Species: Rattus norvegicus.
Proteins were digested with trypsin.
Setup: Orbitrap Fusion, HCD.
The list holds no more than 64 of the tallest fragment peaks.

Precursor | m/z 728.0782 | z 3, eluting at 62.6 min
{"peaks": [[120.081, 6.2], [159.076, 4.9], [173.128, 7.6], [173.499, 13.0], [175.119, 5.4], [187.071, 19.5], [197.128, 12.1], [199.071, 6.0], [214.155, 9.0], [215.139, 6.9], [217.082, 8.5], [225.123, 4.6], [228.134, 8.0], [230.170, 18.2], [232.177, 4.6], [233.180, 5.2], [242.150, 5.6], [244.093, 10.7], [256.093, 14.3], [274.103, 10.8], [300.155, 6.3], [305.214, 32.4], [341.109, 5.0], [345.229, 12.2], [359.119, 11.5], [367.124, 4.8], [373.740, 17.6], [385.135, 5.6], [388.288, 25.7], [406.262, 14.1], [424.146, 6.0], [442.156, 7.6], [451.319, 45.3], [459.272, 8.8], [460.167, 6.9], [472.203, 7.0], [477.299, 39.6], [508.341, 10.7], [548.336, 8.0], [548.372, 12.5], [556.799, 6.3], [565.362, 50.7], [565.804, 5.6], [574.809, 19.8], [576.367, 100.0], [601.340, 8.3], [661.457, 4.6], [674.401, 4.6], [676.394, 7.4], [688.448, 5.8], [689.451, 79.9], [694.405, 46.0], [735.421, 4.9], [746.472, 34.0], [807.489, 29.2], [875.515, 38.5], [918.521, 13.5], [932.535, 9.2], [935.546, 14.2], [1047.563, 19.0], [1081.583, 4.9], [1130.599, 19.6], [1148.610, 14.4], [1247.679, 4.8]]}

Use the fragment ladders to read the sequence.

Precursor: m/z 728.0782; charge: 3+; neutral mass: 2181.213 Da.

y ladder (C-terminus first), start = water + proton (19.018):
y1 451.319: +432.301 = K(+304.21)
y2 565.362: +114.043 = N
y3 694.405: +129.043 = E
y4 807.489: +113.084 = L/I
y5 935.546: +128.057 = Q
Taking the last y ion from MH+ leaves 1246.67 = unidentified residues

b ladder (N-terminus first), start = proton (1.007):
b1 406.262: +405.255 = T with the terminal +304.21
b2 477.299: +71.037 = A
b3 576.367: +99.068 = V
b4 689.451: +113.084 = L/I
b5 746.472: +57.021 = G
b6 875.515: +129.043 = E
b7 932.535: +57.020 = G
b8 1047.563: +115.028 = D
b9 1148.610: +101.047 = T
b10 1247.679: +99.069 = V

Calculated mass 2181.214 Da; matched peptide [+304.2071]-TAVLGEGDTVQLENK[+304.2071]. The mass differences alone cannot distinguish L from I.

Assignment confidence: secure
Peak annotations:
576.367 → b_3
689.451 → b_4
565.362 → y_2
694.405 → y_3
451.319 → y_1
477.299 → b_2
875.515 → b_6
746.472 → b_5
305.214 → tag ion
807.489 → y_4
1130.599 → b_9-H2O
187.071 → GE internal
1047.563 → b_8
1148.610 → b_9
256.093 → GDT-H2O internal
935.546 → y_5
406.262 → b_1
918.521 → y_5-NH3
548.372 → a_3
359.119 → GEGD internal
274.103 → GDT internal
244.093 → EN internal
932.535 → b_7
214.155 → QL-CO internal
459.272 → y_5-H2O²⁺
217.082 → DT internal
548.336 → y_2-NH3
228.134 → VQ internal
676.394 → y_3-H2O
300.155 → LGE internal
199.071 → DT-H2O internal
242.150 → QL internal
159.076 → GE-CO internal
1247.679 → b_10
661.457 → a_4